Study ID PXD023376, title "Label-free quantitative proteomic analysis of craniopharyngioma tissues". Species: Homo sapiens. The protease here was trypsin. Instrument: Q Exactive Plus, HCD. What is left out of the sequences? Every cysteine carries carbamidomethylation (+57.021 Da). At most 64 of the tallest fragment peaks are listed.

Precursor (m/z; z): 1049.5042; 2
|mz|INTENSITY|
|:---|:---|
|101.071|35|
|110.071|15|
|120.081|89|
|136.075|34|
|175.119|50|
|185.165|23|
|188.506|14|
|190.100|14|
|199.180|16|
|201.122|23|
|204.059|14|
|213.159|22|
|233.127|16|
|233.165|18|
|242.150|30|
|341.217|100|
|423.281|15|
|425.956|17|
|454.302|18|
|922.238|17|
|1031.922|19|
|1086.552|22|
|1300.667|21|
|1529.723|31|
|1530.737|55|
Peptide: unassigned